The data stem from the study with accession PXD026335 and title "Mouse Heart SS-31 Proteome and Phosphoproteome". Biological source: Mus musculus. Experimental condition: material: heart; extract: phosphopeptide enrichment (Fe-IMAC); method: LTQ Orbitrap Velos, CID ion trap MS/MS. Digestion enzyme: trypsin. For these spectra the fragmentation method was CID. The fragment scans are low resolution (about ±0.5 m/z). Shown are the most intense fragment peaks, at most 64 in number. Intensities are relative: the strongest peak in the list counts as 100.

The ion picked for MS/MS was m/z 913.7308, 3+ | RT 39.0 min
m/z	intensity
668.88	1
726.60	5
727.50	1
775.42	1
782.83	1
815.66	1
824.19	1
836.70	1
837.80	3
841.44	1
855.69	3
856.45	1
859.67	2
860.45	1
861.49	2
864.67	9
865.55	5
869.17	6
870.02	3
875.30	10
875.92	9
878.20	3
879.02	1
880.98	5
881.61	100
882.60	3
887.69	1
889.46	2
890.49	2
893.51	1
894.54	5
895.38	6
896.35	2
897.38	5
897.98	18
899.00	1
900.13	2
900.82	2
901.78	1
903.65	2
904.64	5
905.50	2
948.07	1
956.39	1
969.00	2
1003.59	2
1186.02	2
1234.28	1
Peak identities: {"b12(2+)": 726.60, "b15(2+) +LGD": 869.17}
Ranked matches:
  (-17.03)-QLHGHREHDNEDLGDS(+79.97)AENHLPR: 90%
Formula: C109H164N39O43P
Intensity explained: 4%
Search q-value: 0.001
Protein match: Histidine rich calcium binding protein (Hrc, G5E8J6)
Taxon: Mus musculus
Precursor neutral mass: 2738.171 Da